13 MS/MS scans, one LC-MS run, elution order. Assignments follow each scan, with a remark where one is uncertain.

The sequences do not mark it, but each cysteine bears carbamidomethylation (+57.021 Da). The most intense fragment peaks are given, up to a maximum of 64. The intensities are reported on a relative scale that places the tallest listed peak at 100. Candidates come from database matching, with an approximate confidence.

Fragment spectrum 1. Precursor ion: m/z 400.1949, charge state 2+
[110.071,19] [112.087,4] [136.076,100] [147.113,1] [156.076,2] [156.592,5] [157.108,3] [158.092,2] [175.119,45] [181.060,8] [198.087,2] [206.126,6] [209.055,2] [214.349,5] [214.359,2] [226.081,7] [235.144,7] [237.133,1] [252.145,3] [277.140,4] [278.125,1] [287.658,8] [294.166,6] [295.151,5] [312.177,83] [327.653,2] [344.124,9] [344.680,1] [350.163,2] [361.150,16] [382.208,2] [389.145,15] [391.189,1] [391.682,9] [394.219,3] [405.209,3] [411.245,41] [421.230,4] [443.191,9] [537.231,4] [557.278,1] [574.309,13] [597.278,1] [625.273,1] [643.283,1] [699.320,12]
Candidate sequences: no peptide assigned
Neutral mass: 798.375 Da

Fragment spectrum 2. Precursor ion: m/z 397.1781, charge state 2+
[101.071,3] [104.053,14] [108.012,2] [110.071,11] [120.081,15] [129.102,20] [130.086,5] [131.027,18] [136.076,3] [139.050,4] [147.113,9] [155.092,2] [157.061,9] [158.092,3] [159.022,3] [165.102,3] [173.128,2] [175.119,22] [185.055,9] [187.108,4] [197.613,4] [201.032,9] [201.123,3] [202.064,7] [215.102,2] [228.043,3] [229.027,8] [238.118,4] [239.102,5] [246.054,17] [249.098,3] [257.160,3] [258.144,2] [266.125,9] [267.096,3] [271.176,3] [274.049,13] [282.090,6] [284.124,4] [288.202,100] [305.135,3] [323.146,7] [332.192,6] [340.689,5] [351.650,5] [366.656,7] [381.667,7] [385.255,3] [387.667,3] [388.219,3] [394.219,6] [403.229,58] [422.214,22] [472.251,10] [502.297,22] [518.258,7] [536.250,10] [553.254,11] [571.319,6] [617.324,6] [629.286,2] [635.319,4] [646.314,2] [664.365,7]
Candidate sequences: {"GAM(ox)DVER": "uncertain, 45%"}
Neutral mass: 792.342 Da
Fragment annotation: 101.071 (a2), 104.053 (immonium M), 158.092 (y1-NH3), 175.119 (y1), 403.229 (y3), 518.258 (y4)

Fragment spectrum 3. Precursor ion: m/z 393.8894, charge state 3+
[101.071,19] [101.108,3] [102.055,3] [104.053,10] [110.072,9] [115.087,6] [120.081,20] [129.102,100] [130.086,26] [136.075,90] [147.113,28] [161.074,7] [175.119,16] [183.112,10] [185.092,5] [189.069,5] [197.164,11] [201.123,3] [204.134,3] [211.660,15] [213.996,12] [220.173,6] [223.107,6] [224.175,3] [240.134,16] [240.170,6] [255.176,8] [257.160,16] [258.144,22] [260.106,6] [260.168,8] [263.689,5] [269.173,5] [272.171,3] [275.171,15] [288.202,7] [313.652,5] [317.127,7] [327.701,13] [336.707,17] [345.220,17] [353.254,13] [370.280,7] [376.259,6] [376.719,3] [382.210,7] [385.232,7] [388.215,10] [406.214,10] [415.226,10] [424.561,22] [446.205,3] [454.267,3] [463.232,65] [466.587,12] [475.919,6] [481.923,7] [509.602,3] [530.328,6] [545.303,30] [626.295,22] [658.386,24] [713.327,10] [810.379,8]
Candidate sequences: {"KKLPSYGMQK": "secure, 99%"}
PTMs: none; Intensity explained: 59%; From protein: ATP-dependent DNA/RNA helicase DHX36 (Dhx36, Q8VHK9); Location: 198-207; Protein's organism: Mus musculus; Neutral mass: 1178.646 Da
Fragment annotation: 101.071 (immonium Q), 101.108 (a1), 104.053 (immonium M), 129.102 (b2 2+), 130.086 (y1-NH3), 136.075 (immonium Y), 147.113 (y1), 161.074 (int GM-CO), 185.092 (int PS), 189.069 (int GM), 240.170 (b2-NH3), 257.160 (y2-H2O), 258.144 (y2-NH3), 260.106 (int MQ), 269.173 (b5-NH3 2+), 275.171 (y2), 313.652 (y5 2+), 317.127 (int GMQ), 353.254 (b3-NH3), 370.280 (b3), 388.215 (p-NH3 3+), 406.214 (y3), 446.205 (y4-NH3), 463.232 (y4), 626.295 (y5), 713.327 (y6), 810.379 (y7)

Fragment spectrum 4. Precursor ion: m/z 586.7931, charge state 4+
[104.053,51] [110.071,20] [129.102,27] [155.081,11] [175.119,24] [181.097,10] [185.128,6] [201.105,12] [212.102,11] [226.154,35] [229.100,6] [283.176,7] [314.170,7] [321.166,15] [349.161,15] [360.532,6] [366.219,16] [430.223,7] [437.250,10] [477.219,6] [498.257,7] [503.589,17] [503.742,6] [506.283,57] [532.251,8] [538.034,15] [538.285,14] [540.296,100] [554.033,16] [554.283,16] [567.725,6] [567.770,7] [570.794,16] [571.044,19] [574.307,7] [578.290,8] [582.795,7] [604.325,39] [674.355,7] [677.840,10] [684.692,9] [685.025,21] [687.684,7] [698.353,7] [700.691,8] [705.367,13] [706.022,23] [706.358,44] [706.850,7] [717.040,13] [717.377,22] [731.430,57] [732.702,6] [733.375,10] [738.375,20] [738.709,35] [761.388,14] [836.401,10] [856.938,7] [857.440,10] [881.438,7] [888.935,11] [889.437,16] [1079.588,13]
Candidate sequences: {"MPGGPKPGGGPGM(ox)GAPGGHPKPPHR": "probable, 90%"}
PTMs: oxidation on M13; Intensity explained: 72%; From protein: Splicing factor, proline- and glutamine-rich (Sfpq, Q8VIJ6); Location: 204-228; Protein's organism: Mus musculus; Neutral mass: 2343.143 Da
Fragment annotation: 104.053 (immonium M), 110.071 (immonium H), 155.081 (int PG), 175.119 (y1), 201.105 (a2), 212.102 (int PGG), 226.154 (int PK), 229.100 (b2), 283.176 (int GPK), 349.161 (int PGGH), 360.532 (y10 3+), 366.219 (y6 2+), 437.250 (int PGGPK), 503.589 (y15 3+), 506.283 (y4), 540.296 (y10 2+), 554.033 (y24 4+), 554.283 (y24 4+ iso1), 570.794 (p-CH4SO 4+), 571.044 (p-CH4SO 4+ iso1), 574.307 (int PGGHPK), 604.325 (y12 2+), 674.355 (y14-CH4SO 2+), 677.840 (y13 2+), 706.022 (y23 3+), 706.358 (y14 2+), 731.430 (y6), 738.375 (y24 3+), 738.709 (y24 3+ iso1), 836.401 (b10), 856.938 (y19-CH4SO 2+), 857.440 (y19-CH4SO 2+ iso1), 888.935 (y19 2+), 889.437 (y19 2+ iso1), 1079.588 (y10)

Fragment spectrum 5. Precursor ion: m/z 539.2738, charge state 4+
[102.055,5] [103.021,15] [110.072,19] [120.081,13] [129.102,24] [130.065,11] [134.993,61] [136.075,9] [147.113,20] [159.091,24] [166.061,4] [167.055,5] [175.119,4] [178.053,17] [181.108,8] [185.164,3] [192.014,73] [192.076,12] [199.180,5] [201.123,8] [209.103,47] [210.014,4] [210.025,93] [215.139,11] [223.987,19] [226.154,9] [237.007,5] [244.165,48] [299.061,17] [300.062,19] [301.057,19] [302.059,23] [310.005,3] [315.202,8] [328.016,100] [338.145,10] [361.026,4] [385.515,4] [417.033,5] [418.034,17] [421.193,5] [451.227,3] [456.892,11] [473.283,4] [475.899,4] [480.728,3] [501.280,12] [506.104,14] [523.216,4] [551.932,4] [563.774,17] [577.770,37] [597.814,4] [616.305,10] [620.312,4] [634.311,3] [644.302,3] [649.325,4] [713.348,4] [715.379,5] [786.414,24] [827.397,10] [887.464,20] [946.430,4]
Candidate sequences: not identified
Neutral mass: 2153.066 Da

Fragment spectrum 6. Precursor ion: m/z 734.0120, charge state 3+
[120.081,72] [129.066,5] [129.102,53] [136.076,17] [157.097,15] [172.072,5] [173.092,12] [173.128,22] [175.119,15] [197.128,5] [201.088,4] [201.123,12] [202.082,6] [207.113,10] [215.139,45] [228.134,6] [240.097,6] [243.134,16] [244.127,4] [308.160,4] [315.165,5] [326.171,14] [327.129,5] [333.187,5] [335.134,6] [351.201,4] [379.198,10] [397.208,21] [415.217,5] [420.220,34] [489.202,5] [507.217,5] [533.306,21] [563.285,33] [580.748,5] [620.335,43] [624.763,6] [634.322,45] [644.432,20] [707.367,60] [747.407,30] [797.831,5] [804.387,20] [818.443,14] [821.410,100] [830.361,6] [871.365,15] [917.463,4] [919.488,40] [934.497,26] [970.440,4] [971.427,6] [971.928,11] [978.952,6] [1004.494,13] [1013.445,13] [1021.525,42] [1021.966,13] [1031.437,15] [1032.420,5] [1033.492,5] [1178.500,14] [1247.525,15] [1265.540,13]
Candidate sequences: no reliable match
Neutral mass: 2199.014 Da

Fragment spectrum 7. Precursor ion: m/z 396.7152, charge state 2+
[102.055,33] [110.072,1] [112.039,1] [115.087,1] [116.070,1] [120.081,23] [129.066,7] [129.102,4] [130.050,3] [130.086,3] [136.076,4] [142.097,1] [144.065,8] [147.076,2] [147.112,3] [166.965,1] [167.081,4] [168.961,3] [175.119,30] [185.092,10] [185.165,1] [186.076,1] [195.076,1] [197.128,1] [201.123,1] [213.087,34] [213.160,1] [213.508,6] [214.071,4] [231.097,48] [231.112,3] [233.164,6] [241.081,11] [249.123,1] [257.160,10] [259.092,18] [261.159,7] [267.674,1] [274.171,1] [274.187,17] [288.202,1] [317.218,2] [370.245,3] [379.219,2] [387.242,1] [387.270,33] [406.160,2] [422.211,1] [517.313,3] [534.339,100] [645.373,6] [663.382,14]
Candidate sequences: not identified
Neutral mass: 791.416 Da

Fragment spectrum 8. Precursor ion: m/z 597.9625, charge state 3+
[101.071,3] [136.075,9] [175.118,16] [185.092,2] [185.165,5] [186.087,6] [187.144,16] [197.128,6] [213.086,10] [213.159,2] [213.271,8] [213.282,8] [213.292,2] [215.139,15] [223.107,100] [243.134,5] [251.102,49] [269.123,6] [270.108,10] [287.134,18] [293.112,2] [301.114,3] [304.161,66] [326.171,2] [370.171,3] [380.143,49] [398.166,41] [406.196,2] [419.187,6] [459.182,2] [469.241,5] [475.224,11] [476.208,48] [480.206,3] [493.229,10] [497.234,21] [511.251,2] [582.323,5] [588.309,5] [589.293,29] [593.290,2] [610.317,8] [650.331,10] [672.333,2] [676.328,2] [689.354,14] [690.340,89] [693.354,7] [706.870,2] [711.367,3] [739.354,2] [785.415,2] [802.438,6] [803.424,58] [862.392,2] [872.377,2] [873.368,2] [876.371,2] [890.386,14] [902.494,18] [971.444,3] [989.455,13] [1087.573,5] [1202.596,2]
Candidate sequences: unknown
Neutral mass: 1790.866 Da

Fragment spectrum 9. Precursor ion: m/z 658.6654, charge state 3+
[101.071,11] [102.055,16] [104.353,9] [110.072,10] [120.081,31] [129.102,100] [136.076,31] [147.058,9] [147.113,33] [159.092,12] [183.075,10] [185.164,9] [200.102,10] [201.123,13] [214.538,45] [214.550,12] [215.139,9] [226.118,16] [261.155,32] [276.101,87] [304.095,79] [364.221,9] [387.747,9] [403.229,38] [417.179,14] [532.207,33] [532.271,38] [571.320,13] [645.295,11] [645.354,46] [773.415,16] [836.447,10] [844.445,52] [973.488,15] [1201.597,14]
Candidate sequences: no peptide assigned
Neutral mass: 1972.974 Da

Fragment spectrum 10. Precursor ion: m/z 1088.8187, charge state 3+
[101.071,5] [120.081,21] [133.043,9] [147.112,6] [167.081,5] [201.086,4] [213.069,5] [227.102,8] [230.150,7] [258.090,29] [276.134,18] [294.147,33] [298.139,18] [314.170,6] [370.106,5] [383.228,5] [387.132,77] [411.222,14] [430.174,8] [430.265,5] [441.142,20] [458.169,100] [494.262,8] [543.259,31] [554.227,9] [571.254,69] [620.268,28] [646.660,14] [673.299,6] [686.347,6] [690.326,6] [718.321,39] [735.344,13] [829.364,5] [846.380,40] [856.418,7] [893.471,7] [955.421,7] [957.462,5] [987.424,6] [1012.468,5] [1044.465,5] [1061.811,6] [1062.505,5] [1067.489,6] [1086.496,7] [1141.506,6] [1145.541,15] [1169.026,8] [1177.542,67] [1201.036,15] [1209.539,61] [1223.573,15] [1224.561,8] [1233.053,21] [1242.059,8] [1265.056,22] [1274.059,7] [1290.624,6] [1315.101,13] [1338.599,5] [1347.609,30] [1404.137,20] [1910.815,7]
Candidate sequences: not identified
Neutral mass: 3263.434 Da

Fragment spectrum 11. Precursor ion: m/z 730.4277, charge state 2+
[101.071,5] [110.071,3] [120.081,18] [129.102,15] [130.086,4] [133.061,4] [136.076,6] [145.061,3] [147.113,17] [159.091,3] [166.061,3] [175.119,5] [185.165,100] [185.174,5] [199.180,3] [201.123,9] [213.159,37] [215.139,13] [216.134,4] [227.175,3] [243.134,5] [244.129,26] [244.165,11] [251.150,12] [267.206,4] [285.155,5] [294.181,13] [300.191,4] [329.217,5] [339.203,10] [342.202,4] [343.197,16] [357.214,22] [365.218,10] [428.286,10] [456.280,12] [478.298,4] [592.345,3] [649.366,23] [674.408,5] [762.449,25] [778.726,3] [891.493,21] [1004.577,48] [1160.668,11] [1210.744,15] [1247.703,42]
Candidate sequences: no confident match
Neutral mass: 1458.841 Da
Several fragments fit a peptide of similar m/z: VISGVLQLGNIAFK (2+, m/z 729.94): 147.113 (y1), 213.159 (b2), 294.181 (y2), 300.191 (b3), 357.214 (b4), 365.218 (y3), 456.280 (b5), 592.345 (y5), 649.366 (y6), 762.449 (y7)

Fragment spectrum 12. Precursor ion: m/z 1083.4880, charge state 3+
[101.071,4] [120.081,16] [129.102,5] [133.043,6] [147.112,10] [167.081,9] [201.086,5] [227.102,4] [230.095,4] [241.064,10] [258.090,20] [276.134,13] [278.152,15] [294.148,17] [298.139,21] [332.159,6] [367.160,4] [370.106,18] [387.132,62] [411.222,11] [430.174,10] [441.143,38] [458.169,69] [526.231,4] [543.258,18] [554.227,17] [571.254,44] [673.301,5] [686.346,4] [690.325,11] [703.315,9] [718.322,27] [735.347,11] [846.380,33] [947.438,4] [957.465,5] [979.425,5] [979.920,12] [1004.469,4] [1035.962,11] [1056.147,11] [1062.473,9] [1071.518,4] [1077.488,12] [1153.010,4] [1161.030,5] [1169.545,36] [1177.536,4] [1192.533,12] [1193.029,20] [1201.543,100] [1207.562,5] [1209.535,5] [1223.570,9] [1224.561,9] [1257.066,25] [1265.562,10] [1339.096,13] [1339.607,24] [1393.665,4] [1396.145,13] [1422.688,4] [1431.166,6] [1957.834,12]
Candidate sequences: unknown
Neutral mass: 3247.442 Da

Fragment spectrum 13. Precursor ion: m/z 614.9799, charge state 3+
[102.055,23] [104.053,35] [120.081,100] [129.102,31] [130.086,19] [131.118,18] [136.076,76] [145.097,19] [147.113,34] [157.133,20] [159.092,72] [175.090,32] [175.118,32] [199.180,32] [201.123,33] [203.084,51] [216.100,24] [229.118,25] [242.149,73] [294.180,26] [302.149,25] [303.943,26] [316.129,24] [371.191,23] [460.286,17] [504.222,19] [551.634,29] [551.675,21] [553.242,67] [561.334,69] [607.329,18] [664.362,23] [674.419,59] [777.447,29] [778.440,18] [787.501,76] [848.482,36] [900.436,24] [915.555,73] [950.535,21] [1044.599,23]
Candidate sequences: no confident match
Neutral mass: 1841.918 Da

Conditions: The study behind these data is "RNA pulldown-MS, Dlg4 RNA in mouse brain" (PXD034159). Sample organism: Mus musculus. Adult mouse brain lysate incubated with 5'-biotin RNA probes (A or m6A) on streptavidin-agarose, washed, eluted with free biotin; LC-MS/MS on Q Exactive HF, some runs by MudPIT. Cleaved with trypsin. Instrument of acquisition: Q Exactive HF.